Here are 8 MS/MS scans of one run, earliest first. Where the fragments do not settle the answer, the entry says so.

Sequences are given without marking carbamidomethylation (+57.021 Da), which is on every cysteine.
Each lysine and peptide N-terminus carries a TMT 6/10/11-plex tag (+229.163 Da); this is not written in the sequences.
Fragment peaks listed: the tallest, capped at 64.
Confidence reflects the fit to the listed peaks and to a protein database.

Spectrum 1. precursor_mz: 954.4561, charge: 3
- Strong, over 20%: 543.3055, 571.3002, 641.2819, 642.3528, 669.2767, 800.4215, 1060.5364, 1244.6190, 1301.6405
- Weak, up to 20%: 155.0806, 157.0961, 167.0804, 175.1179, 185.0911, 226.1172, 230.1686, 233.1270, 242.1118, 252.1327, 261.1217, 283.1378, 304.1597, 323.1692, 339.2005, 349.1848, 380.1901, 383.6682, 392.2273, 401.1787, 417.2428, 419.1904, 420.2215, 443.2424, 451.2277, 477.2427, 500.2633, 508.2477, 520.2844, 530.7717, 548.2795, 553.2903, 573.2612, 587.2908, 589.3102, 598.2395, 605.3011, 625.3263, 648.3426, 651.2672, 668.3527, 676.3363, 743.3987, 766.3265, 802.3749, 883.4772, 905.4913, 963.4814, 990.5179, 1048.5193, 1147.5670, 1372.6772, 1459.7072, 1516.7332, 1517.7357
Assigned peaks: 175.12 y1 +R, 304.16 y2 +E, 417.24 y3 +I, 642.35 y5 +PQ, 743.40 y6 +T, 800.42 y7 +G, 963.48 y8 +Y, 1060.54 y9 +P, 530.77 y9^2, 1147.57 y10 +S, 1244.62 y11 +P, 1301.64 y12 +G, 1372.68 y13 +A, 1459.71 y14 +S, 1516.73 y15 +G, 598.24 b4, 669.28 b5 +A, 766.33 b6 +P, 625.33 y5-17, 443.24 b3-98, 500.26 b4-98, 571.30 b5-98, 651.27 b5-18, 668.35 b6-98, 990.52 b10-98, 641.28 a5, 155.08 internal PG, 157.10 internal PS-28, 167.08 internal PS-18, 185.09 internal PS, 226.12 internal PQ, 233.13 internal PY-28, 242.11 internal GPS, 252.13 internal PPG, 261.12 internal PY, 283.14 internal PGAG, 323.17 internal GAPP, 339.20 internal PQI, 349.18 internal PPPG, 380.19 internal PPGAG, 419.19 internal PYGT, 420.22 internal PPPGA, 451.23 internal PPGAGA, 477.24 internal PPPGAG, 230.17 whole tag, 1517.74 y15 isotope
Peptide: SGS[+79.9663]GAPPPGAGAGAGSAGPSPYGTPQIER isolated at M+1
Confidence in the match: 0.80
Could also be: S[+79.9663]GSGAPPPGAGAGAGSAGPSPYGTPQIER isolated at M+1 (0.20)
Protein match: Flagellar associated protein (CHLRE_14g625550v5, A0A2K3CYA1)

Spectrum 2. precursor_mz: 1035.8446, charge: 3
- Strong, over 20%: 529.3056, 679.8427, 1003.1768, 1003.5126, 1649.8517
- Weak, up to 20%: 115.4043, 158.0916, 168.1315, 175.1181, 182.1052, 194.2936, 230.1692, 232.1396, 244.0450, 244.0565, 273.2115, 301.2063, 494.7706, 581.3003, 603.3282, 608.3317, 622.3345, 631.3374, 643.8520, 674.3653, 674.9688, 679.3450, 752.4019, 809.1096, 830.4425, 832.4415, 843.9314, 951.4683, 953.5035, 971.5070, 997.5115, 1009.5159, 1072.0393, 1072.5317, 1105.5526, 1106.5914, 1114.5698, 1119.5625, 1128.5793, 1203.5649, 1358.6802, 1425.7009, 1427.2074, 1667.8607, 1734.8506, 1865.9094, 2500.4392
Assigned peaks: 175.12 y1 +R, 232.14 y2 +G, 529.31 y5 +PSL, 301.21 b1 +A, 603.33 b5, 674.37 b6 +A, 494.77 b9^2 +ASR, 622.33 b12^2 +PGT, 1358.68 b13 +N[+0.9840], 679.84 b13^2, 158.09 y1-17, 752.40 y8-18, 1106.59 y12-18, 1649.85 y19-98, 971.51 b9-17, 1119.56 b24-98^2, 273.21 a1, 1003.18 parent-98^3, 230.17 whole tag, 1003.51 parent-98^3 isotope
Peptide: AGSSAAASRPGTN[+0.9840]GS[+79.9663]LAASGPSGLPGSPSLGR
Confidence in the match: 0.90
Could also be: none close
Protein match: EF-hand domain-containing protein (CHLRE_09g399215v5, A0A2K3DEV8)

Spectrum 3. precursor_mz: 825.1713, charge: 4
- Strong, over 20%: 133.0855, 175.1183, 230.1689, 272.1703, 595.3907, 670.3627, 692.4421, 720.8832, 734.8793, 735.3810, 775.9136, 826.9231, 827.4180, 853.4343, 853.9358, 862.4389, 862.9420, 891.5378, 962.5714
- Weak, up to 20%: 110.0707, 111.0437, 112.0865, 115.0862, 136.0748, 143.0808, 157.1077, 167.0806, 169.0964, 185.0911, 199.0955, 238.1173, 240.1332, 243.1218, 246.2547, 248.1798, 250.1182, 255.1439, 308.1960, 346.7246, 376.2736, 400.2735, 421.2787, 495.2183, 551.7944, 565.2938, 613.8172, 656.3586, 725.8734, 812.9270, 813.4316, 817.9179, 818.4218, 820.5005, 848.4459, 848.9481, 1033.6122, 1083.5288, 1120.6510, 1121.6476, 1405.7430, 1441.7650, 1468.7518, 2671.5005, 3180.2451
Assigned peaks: 175.12 y1 +R, 272.17 y2 +P, 595.39 y5 +PLL, 692.44 y6 +P, 346.72 y6^2, 820.50 y7 +Q, 891.54 y8 +A, 962.57 y9 +A, 1033.61 y10 +A, 1120.65 y11 +S, 565.29 b9^2, 613.82 b10^2 +P, 670.36 b11^2 +L, 1468.75 b12 +E, 734.88 b12^2, 826.92 b14^2 +PS, 862.44 b15^2 +A, 157.11 y1-18, 255.14 y2-17, 725.87 b12-18^2, 817.92 b14-18^2, 853.43 b15-18^2, 115.09 internal AA-28, 143.08 internal AA, 167.08 internal PS-18, 169.10 internal AP, 185.09 internal PS, 308.20 internal PPL, 421.28 internal PPLL, 112.09 immonium R-17, 230.17 whole tag, 735.38 b12^2 isotope, 818.42 b14-18^2 isotope, 827.42 b14^2 isotope, 853.94 b15-18^2 isotope, 862.94 b15^2 isotope, 1121.65 y11 isotope
Peptide: QGSRPGSTEPLEPSAPSTS[+79.9663]SAAAQPPLLPR isolated at M+2
Confidence in the match: 0.40
Could also be: QGSRPGSTEPLEPSAPS[+79.9663]TSSAAAQPPLLPR isolated at M+2 (0.20); QGSRPGSTEPLEPSAPST[+79.9663]SSAAAQPPLLPR isolated at M+2 (0.20); QGSRPGSTEPLEPS[+79.9663]APSTSSAAAQPPLLPR isolated at M+2 (0.10)
Protein match: Uncharacterized protein (CHLRE_06g308650v5, A0A2K3DRI4)

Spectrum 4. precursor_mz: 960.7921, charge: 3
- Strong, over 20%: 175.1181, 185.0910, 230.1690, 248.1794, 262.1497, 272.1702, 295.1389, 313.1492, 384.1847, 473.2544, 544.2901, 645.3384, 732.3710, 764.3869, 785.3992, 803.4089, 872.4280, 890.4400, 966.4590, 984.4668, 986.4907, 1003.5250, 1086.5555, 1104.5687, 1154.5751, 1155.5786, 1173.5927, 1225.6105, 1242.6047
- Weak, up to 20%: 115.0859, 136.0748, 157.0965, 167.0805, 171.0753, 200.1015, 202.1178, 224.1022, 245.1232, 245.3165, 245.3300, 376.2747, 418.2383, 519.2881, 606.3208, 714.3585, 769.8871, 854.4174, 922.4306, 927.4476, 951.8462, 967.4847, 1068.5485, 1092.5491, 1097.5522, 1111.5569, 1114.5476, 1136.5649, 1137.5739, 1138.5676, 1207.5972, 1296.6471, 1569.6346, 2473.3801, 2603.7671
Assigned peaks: 175.12 y1 +R, 262.15 y2 +S, 418.24 y4 +GV, 519.29 y5 +T, 606.32 y6 +S, 764.39 y8 +GT, 927.45 y9 +Y, 984.47 y10 +G, 1097.55 y11 +L, 1154.58 y12 +G, 1225.61 y13 +A, 1296.65 y14 +A, 473.25 b2 +QD, 544.29 b3 +A, 645.34 b4 +T, 732.37 b5 +S, 803.41 b6 +A, 890.44 b7 +S, 1003.53 b8 +L, 1104.57 b9 +T, 245.12 y2-17, 966.46 y10-18, 1136.56 y12-18, 1207.60 y13-18, 714.36 b5-18, 785.40 b6-18, 872.43 b7-18, 986.49 b8-17, 1086.56 b9-18, 1173.59 b10-98, 157.10 internal GV, 167.08 internal PS-18, 185.09 internal PS, 200.10 internal QA, 295.14 internal PSQ-18, 313.15 internal PSQ, 384.18 internal PSQA, 136.07 immonium Y, 230.17 whole tag, 1137.57 y12-18 isotope, 1138.57 y12-18 2nd isotope, 1155.58 y12 isotope
Peptide: QDATSASLTS[+79.9663]PSQAAGLGYGTSTGVSR isolated at M+1
Confidence in the match: 0.85
Could also be: QDATSASLTSPS[+79.9663]QAAGLGYGTSTGVSR isolated at M+1 (0.10)
Protein match: Uncharacterized protein (CHLRE_01g029800v5, A0A2K3E6P4)

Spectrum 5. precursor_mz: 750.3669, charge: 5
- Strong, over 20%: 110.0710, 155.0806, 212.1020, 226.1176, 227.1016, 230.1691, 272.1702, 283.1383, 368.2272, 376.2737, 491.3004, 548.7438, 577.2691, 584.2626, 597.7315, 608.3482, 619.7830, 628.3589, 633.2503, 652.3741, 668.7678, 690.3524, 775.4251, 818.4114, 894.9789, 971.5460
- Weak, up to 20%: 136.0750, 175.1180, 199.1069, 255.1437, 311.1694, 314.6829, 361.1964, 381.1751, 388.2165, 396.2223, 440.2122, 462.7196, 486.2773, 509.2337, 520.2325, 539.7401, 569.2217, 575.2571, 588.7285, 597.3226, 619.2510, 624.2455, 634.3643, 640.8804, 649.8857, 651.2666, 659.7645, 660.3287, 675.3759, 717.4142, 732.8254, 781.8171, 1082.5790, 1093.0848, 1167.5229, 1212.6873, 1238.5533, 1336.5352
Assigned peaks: 376.27 y1 +K, 491.30 y2 +D, 628.36 y3 +H, 314.68 y3^2, 775.43 y4 +F, 388.22 y4^2, 971.55 y6 +PV, 486.28 y6^2, 1212.69 y8 +LQ, 675.38 y9^2 +H, 894.98 y13^2, 569.22 b9^2, 597.73 b10^2 +G, 633.25 b11^2 +A, 1336.54 b12 +A, 668.77 b12^2, 781.82 b14^2 +PE, 1082.58 y7-17, 651.27 b5-18, 462.72 b8-98^2, 520.23 b9-98^2, 548.74 b10-98^2, 588.73 b10-18^2, 1167.52 b11-98, 584.26 b11-98^2, 624.25 b11-18^2, 1238.55 b12-98, 619.78 b12-98^2, 659.76 b12-18^2, 732.83 b14-98^2, 155.08 internal PG, 199.11 internal PE-28, 212.10 internal PN, 226.12 internal QP, 227.10 internal PE, 283.14 internal PGAG, 311.17 internal PNV, 381.18 internal PEPG, 396.22 internal PGAGL, 440.21 internal PNVE, 509.23 internal PEPGAG, 577.27 internal PNVEH, 690.35 internal PNVEHL, 110.07 immonium H, 230.17 whole tag
Peptide: GGS[+79.9663]ASHTDDGAAPEPGAGLPNVEHLQPVFHDK isolated at M+2
Confidence in the match: 0.70
Could also be: GGSAS[+79.9663]HTDDGAAPEPGAGLPNVEHLQPVFHDK isolated at M+2 (0.15); something else (0.15)
Protein match: Uncharacterized protein (CHLRE_04g224250v5, A0A2K3DUG8)

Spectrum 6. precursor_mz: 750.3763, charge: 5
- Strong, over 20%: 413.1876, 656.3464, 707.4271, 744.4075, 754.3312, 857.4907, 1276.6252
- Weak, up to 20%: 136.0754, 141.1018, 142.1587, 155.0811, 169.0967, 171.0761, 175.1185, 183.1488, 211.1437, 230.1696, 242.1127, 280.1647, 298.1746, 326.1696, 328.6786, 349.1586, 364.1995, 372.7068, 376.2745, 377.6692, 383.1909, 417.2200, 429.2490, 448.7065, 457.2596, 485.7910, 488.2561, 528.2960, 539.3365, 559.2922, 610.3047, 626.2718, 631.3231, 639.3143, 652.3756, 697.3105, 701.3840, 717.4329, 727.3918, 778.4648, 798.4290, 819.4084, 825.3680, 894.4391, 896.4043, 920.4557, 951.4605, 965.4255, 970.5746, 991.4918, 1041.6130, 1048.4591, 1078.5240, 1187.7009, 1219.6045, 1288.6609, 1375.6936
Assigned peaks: 175.12 y1 +R, 417.22 y5, 488.26 y6 +A, 559.29 y7 +A, 656.35 y8 +P, 328.68 y8^2, 819.41 y9 +Y, 920.46 y10 +T, 991.49 y11 +A, 1078.52 y12 +S, 1288.66 y14 +PL, 626.27 b4, 697.31 b5 +A, 754.33 b6 +G, 825.37 b7 +A, 896.40 b8 +A, 639.31 y8-17, 457.26 b3-98, 528.30 b4-98, 727.39 b7-98, 798.43 b8-98, 965.43 b9-18, 141.10 internal PA-28, 155.08 internal GP, 169.10 internal PA, 183.15 internal PL-28, 211.14 internal PL, 280.16 internal PLS-18, 298.17 internal PLS, 326.17 internal PLD, 383.19 internal GPLD, 136.08 immonium Y, 230.17 whole tag
Peptide: AS[+79.9663]SAAGAASTVGPGAARPDTAGPLDPLSATYPAAGAGGR isolated at M+1
Confidence in the match: 0.45
Could also be: ASS[+79.9663]AAGAASTVGPGAARPDTAGPLDPLSATYPAAGAGGR isolated at M+1 (0.45)
Protein match: Uncharacterized protein (CHLRE_06g275950v5, A0A2K3DNN1)

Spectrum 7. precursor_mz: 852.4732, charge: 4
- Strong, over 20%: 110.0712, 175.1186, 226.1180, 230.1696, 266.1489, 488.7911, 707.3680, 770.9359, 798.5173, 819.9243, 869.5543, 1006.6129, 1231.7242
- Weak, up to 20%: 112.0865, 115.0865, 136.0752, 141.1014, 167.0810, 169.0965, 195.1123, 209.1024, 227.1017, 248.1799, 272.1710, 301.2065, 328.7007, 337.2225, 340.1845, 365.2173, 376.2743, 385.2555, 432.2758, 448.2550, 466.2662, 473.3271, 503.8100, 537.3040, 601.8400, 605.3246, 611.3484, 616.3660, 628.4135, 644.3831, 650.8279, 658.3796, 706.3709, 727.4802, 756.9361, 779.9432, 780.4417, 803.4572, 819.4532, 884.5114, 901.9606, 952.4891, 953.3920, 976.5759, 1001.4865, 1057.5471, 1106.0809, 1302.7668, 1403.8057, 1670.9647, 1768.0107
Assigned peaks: 175.12 y1 +R, 628.41 y5, 727.48 y6 +V, 798.52 y7 +A, 869.55 y8 +A, 1006.61 y9 +H, 503.81 y9^2, 1231.72 y11 +PQ, 616.37 y11^2, 1302.77 y12 +A, 1403.81 y13 +T, 1670.96 y16 +PAV, 1768.01 y17 +P, 884.51 y17^2, 301.21 b1 +A, 650.83 b9^2, 707.37 b10^2 +L, 819.92 b12^2 +PQ, 952.49 b15^2 +PPA, 976.58 b7-98, 488.79 b7-98^2, 601.84 b9-98^2, 658.38 b10-98^2, 770.94 b12-98^2, 141.10 internal PA-28, 169.10 internal PA, 195.11 internal PP, 209.10 internal HA, 226.12 internal PQ, 227.10 internal PE, 266.15 internal PPA, 340.18 internal PEL, 365.22 internal PPAV, 466.27 internal PPAVT, 537.30 internal PPAVTA, 110.07 immonium H, 112.09 immonium R-17, 230.17 whole tag
Peptide: AIERPPT[+79.9663]PELPQPPAVTAPQHAAVVLLQR isolated at M+1
Confidence in the match: 0.99
Could also be: none close
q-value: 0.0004

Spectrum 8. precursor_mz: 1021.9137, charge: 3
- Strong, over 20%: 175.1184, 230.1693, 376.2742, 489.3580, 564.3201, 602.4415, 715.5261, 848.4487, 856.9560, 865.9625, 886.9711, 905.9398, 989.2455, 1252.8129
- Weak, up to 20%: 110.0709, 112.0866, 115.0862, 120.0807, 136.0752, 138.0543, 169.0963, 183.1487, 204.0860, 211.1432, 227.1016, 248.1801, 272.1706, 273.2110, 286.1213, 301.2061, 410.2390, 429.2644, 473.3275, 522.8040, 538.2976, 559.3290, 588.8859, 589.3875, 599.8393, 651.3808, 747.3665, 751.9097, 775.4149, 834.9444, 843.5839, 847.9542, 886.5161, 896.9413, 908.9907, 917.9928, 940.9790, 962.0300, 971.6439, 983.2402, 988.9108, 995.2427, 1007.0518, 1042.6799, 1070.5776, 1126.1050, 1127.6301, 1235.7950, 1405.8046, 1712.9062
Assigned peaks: 376.27 y1 +K, 489.36 y2 +L, 602.44 y3 +I, 715.53 y4 +L, 843.58 y5 +Q, 971.64 y6 +Q, 1042.68 y7 +A, 1252.81 y9 +PL, 301.21 b1 +A, 429.26 b2 +Q, 775.41 b6, 522.80 b8^2 +LR, 905.94 b16^2, 1235.80 y9-17, 1127.63 b9-98, 564.32 b9-98^2, 599.84 b10-98^2, 747.37 b13-18^2, 1712.91 b16-98, 856.96 b16-98^2, 896.94 b16-18^2, 962.03 b18-98^2, 273.21 a1, 988.91 parent-98^3, 183.15 internal PL-28, 211.14 internal PL, 410.24 internal PLAQ, 538.30 internal PLAQQ, 651.38 internal PLAQQL, 112.09 immonium R-17, 230.17 whole tag, 989.25 parent-98^3 isotope
Peptide: AQTSGTLRT[+79.9663]AGGTALDPLAQQLILK isolated at M+1
Confidence in the match: 0.80
Could also be: something else (0.20)

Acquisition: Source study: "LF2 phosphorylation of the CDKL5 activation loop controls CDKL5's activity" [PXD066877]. The sample was prepared from Chlamydomonas reinhardtii. The study asks how the kinase CDKL5 (LF5) is activated by LF2 and how its loss changes cilia in Chlamydomonas. Purified flagella from wild type and lf5 mutant cells, along with CDKL5 mutant and rescued strains, were compared by TMT-labelled proteomics and phosphoproteomics. Each run holds a TMT mix of several strains. Flagella proteins separated by SDS-PAGE, in-gel trypsin digestion, TMT 6-plex labelling, high-pH reversed-phase fractionation (8 fractions) or Fe-NTA phosphopeptide enrichment; nanoLC C18 on Q Exactive Plus or Orbitrap Fusion. Experimental condition: method: TMT 6-plex, Q Exactive Plus. The digesting enzyme was trypsin. Peptides were fragmented with HCD.